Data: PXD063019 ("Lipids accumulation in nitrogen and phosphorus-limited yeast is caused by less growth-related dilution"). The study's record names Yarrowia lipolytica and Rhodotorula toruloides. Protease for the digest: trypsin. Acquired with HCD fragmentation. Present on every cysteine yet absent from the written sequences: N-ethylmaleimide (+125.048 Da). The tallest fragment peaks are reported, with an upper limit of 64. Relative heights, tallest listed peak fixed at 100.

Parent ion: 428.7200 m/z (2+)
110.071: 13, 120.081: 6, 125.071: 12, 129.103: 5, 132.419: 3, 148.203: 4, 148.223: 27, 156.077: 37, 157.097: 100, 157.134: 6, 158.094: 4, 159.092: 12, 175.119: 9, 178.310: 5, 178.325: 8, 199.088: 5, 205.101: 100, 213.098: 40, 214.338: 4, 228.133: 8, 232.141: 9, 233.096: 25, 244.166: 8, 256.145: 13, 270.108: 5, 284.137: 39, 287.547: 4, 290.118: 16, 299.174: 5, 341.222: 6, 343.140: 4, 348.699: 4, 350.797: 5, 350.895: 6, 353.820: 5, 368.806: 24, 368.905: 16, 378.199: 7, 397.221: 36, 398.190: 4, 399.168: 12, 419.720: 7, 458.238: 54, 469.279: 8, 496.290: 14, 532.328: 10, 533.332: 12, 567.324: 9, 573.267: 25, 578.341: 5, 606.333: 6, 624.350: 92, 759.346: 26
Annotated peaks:
| m/z | ion |
|---|---|
| 156.077 | y1 |
| 213.098 | y2 |
| 284.137 | y3 |
| 397.221 | y4 |
| 496.290 | y5 |
| 567.324 | y6 |
| 624.350 | y7 |
| 378.199 | y8++ |
| 233.096 | b2 |
| 290.118 | b3 |
| 343.140 | b4-H2O |
| 205.101 | a2 |
| 419.720 | p-H2O++ |
| 341.222 | GAVL internal |
| 110.071 | immonium H |
Proposed peptide: TMGAVLAGH, 0.99
Chemical formula: C36H61N11O11S; Calculated mass: 855.4273 Da; Error: -2.1 ppm; Bond coverage: 8 of 8; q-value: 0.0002; Observed mass: 855.425 Da; Order not fixed by the main ion series: none